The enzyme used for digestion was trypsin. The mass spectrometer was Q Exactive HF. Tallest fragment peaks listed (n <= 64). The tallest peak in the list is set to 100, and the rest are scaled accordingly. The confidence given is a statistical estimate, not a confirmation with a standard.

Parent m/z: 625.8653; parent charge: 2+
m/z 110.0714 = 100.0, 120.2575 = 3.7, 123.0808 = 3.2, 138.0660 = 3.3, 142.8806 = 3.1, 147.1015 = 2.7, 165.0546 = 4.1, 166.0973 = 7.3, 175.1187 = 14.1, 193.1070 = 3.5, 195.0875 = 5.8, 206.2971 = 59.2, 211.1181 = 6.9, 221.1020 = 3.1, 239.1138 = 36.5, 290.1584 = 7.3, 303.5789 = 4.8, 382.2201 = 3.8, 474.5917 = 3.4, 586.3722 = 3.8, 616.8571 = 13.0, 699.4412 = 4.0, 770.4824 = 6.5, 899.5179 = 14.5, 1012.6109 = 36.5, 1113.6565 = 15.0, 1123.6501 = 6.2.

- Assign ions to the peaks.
  175.1187,y1 +R
586.3722,y5
699.4412,y6 +L
770.4824,y7 +A
899.5179,y8 +E
1012.6109,y9 +L
1113.6565,y10 +T
239.1138,b2 +HT
221.1020,b2-H2O
211.1181,a2
616.8571,precursor-H2O^2
110.0714,imm. H

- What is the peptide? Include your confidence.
  1. HTLEALINALR (confident)

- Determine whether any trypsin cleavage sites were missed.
  It has none.

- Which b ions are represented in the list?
  b2.

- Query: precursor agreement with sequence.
  The calculated m/z comes out at 625.8644, for an error of +1.4 ppm.

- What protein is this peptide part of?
  DNA double-strand break repair nuclease NurA (nurA, Q8U1N8), residues 423 to 433 (other genes whose proteins hold it: 1).